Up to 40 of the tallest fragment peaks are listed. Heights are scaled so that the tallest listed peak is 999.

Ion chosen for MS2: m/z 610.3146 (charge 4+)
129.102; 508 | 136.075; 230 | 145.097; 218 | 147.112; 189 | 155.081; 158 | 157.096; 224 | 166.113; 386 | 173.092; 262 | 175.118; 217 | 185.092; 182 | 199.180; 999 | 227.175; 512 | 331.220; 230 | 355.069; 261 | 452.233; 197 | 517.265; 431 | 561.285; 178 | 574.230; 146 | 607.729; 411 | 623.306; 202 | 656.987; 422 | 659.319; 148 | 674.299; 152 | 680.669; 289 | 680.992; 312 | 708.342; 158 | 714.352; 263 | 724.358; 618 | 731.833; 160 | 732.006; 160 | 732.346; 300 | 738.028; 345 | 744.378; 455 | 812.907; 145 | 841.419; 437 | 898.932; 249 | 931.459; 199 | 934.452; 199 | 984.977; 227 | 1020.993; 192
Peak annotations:
  175.118 y(1)
  331.220 y(2)
  166.113 y(2)²⁺
  452.233 y(8)²⁺
  744.378 y(14)²⁺
  812.907 y(15)²⁺
  841.419 y(16)²⁺
  561.285 y(16)³⁺
  898.932 y(17)²⁺
  934.452 y(18)²⁺
  623.306 y(18)³⁺
  984.977 y(19)²⁺
  656.987 y(19)³⁺
  680.669 y(20)³⁺
  714.352 y(21)³⁺
  738.028 y(22)³⁺
  227.175 b(2)
  931.459 b(20)-H2O²⁺
  199.180 a(2)
  145.097 internal AT-CO
  155.081 internal AT-H2O
  173.092 internal AT
Sequence: LLATATAN[Deamidated]GHGLKGNDESAGLDRR, probability 98%
Molecular formula: C100H168N34O37; Calculated mass: 2437.2310 Da; Precursor mass error: -0.7 ppm; Share of listed intensity explained: 59%; Bonds covered: 12 of 23; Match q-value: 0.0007; Protein: Ubiquitin carboxyl-terminal hydrolase 36 (USP36, Q9P275); Location: 585-608; Measured neutral mass: 2437.229 Da

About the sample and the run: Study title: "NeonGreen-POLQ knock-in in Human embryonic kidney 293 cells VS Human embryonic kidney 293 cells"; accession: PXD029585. The sample analysed here came from Homo sapiens. Recorded for this sample: strain: HEK-293T; material: nuclear extract; extract: mNeonGreen-Trap immunoprecipitation. The digest was prepared with trypsin. Instrument used: Orbitrap Exploris 480. Fragmentation used: HCD.